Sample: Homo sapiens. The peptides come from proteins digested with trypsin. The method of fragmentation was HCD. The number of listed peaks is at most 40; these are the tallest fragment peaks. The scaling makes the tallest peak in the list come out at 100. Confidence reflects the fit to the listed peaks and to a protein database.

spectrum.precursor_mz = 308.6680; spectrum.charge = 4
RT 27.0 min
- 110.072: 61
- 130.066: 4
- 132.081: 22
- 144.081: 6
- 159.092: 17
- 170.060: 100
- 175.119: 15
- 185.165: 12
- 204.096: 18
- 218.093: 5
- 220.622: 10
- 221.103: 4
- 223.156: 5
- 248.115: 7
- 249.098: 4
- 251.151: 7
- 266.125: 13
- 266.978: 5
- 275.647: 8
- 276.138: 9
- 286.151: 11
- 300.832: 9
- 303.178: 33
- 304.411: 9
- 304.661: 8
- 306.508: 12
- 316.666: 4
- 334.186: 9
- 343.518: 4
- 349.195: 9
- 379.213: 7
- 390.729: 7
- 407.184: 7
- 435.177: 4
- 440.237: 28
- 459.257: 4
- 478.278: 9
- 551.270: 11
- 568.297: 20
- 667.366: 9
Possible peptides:
1. WGAHLVQHQR (0.99)
Modifications: none; Monoisotopic mass: 1230.6370 Da; Cleavages seen: 8 of 9; Taxon: Homo sapiens; Order taken from the database: G2-A3
Peak identities:
mz,ion
110.072,imm(H)
303.178,y2
440.237,y3
568.297,y4
159.092,imm(W)
175.119,y1
266.125,internal QH
306.508,y7+++
551.270,y4-NH3
286.151,y2-NH3
220.622,y3++
667.366,y5
349.195,y9+++
304.411,precursor-NH3++++
478.278,internal HLVQ
276.138,y4-NH3++
334.186,y5++
304.661,precursor-NH3++++ M+1
390.729,y6++
251.151,internal HL
379.213,internal GAHL
223.156,internal HL-CO
459.257,y7++